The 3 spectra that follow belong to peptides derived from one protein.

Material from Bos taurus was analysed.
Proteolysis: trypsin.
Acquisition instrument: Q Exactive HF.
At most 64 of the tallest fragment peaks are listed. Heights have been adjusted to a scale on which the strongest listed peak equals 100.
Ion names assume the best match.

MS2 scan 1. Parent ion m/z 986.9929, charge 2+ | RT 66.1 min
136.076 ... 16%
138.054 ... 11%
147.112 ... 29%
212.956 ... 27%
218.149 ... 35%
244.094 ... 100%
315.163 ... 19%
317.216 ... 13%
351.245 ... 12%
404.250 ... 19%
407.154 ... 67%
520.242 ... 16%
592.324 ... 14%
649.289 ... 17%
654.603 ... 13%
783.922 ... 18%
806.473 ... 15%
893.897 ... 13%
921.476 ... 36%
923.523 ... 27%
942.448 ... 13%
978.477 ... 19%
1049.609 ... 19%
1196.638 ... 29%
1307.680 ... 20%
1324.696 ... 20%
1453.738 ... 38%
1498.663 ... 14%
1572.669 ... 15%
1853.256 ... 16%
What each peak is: {"y(1) +K": 147.112, "y(2) +A": 218.149, "y(3) +V": 317.216, "y(4) +S": 404.250, "y(6) +ST": 592.324, "y(8) +TL": 806.473, "y(9) +D": 921.476, "y(11) +FK": 1196.638, "y(12) +Q": 1324.696, "y(13) +E": 1453.738, "y(14) 2+ +I": 783.922, "b(2) +DQ": 244.094, "b(3) +Y": 407.154, "b(4) +I": 520.242, "b(5) +E": 649.289, "y(12)-NH3": 1307.680, "p-NH3 2+": 978.477, "imm Y": 136.076}
Top hit: DQYIEQFKDTLSTSVAK
Estimated confidence: high

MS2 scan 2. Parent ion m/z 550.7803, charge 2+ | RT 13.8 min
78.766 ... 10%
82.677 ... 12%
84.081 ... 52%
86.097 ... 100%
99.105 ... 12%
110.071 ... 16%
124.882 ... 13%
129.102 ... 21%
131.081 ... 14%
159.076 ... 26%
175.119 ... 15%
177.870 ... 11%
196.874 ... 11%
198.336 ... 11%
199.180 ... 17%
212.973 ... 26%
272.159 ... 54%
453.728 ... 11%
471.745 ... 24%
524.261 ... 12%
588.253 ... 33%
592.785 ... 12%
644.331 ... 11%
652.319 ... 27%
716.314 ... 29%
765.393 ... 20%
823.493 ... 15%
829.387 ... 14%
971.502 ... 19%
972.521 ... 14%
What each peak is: {"y(1) +R": 175.119, "y(4) +HM[Oxidation]E": 588.253, "y(5) +Q": 716.314, "y(6) +I": 829.387, "y(7) 2+ +L": 471.745, "b(2) +SA": 159.076, "b(3) +L": 272.159, "y(4)-CH4SO": 524.261, "y(5)-CH4SO": 652.319, "a(2)": 131.081, "imm L/I": 86.097, "imm H": 110.071}
Top hit: SALIQHM[Oxidation]ER
Estimated confidence: high

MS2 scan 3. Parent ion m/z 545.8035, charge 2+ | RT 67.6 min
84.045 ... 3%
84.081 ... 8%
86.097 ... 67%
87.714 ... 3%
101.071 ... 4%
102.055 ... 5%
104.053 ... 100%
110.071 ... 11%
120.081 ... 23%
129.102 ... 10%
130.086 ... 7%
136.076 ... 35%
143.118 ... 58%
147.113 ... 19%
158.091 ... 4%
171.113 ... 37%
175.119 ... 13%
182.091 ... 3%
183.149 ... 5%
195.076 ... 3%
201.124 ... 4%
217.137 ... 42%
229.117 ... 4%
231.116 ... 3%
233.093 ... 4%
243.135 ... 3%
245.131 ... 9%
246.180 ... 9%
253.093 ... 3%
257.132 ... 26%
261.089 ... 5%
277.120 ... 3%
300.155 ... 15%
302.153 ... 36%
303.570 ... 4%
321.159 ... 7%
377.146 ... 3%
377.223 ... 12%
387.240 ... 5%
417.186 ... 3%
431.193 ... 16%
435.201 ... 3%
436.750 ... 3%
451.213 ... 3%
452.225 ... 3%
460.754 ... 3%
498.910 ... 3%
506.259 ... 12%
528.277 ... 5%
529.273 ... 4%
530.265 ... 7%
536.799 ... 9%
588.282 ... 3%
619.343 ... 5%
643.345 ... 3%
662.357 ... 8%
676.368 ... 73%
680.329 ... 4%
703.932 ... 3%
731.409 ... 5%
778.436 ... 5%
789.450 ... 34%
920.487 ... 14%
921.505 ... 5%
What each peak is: {"y(1) +K": 147.113, "y(2) +V": 246.180, "y(3) +M": 377.223, "y(4) +E": 506.259, "y(5) +I": 619.343, "y(6) +G": 676.368, "y(7) +I": 789.450, "y(8) +M": 920.487, "y(8) 2+": 460.754, "b(2) +GL": 171.113, "b(3) +M": 302.153, "y(1)-H2O": 129.102, "y(1)-NH3": 130.086, "a(2)": 143.118, "p-H2O 2+": 536.799, "int LM-CO": 217.137, "int MV": 231.116, "int EM-CO": 233.093, "int IE": 243.135, "int LM": 245.131, "int EM": 261.089, "int GIE": 300.155, "int GIEM": 431.193, "imm E-H2O": 84.045, "imm K-NH3": 84.081, "imm L/I": 86.097, "imm E": 102.055, "imm M": 104.053}
Top hit: GLMIGIEMVK
Estimated confidence: high

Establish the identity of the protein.
Alanine--glyoxylate aminotransferase 2, mitochondrial (AGXT2, Q17QF0).

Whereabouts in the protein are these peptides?
DQYIEQFKDTLSTSVAK (263-279), GLMIGIEMVK (435-444), SALIQHMER (503-511).

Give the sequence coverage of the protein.
7% coverage, from 36 of 514 residues.